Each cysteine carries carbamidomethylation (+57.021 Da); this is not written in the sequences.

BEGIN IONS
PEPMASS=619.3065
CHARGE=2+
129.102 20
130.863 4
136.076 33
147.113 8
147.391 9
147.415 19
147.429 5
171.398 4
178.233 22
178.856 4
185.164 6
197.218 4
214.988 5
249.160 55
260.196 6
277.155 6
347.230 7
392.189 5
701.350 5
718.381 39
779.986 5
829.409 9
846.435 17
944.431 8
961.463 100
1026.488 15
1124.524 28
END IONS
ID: IYDQGGEQSLK [99%]
Calculated monoisotopic mass: 1236.5986 Da; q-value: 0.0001
Annotation:
  129.10 y1-H2O
  136.08 Imm-Y
  147.11 y1
  249.16 a2
  260.20 y2
  277.16 b2
  347.23 y3
  701.35 y7-NH3
  718.38 y7
  829.41 y8-NH3
  846.44 y8
  944.43 y9-NH3
  961.46 y9
  1124.52 y10

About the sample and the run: The study covers Spodoptera frugiperda and Trichoplusia ni. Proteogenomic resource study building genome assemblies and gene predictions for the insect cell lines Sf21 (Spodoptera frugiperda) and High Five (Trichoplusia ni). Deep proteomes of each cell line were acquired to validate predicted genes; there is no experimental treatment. Conditions of this sample: strain: High Five; material: cells; extract: tryptic peptides, high pH reversed-phase prefractionated; method: MaxQuant Andromeda peak list, HCD FTMS. Cleavage enzyme: trypsin. Fragments with a clear isotope pattern were recalculated as singly charged ions.